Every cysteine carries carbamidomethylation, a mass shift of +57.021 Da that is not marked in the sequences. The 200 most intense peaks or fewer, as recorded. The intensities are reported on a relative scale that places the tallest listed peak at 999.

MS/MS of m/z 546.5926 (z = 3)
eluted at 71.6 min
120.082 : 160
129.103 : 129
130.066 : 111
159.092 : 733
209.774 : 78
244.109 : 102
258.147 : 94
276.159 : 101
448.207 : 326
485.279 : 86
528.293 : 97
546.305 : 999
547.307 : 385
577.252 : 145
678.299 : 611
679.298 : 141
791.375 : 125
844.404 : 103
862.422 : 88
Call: AGWWGFAALTEGDEK [high, 90%]
Modifications: none | Elemental formula: C76H104N18O23 | Precursor mass error: +2.3 ppm | Intensity explained: 59% | Backbone bonds with an ion: 5 of 14 | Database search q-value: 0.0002 | From protein: Hypothetical lipoprotein (BruAb1_1361, Q57CE2) | Observed mass: 1636.756 Da | Order not shown by the fragments: A1-A7, A8-L9, G12-D13, E14-K15
Fragment ions:
* 159.09 = Imm-W
* 678.30 = y6
* 448.21 = y4
* 120.08 = Imm-F
* 577.25 = y5
* 679.30 = y6 isotope
* 129.10 = y1-H2O
* 844.40 = y8-H2O
* 244.11 = int GW
* 276.16 = y2
* 258.15 = y2-H2O
* 862.42 = y8

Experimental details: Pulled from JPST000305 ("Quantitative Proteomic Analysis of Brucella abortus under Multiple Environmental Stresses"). Organism of origin: Brucella abortus. Experimental condition: strain: 104-M; material: cells. Enzyme used for proteolysis: trypsin. Acquisition was done on Q Exactive.